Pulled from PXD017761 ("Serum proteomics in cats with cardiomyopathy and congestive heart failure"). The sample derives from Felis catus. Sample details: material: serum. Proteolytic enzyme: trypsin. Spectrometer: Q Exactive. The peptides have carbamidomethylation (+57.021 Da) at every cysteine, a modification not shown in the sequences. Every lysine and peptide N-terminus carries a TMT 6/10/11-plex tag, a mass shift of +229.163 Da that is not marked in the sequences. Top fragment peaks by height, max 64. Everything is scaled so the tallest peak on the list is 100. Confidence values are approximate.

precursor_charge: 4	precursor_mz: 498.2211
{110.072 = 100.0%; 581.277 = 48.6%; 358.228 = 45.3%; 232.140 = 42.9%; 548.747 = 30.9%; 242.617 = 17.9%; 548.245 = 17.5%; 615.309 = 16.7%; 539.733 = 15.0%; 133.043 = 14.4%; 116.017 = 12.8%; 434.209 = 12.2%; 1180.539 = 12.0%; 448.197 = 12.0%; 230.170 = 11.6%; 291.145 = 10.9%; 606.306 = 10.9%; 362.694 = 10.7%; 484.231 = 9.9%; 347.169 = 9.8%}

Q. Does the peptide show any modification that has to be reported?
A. None to report.

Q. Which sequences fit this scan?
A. QPCHNNDPGCPHDGR - secure

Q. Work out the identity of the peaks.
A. 110.072: immonium H | 133.043: immonium C(cam) | 230.170: intact tag | 232.140: y2 | 242.617: y4^2+ | 291.145: y5^2+ | 347.169: y3 | 358.228: b1 | 448.197: y8^2+ | 484.231: y4 | 539.733: b7-NH3^2+ | 548.245: b7^2+ | 581.277: y5 | 615.309: b3

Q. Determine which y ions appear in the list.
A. y2, y3, y4, y5 and y8.

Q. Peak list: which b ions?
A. b1, b3 and b7.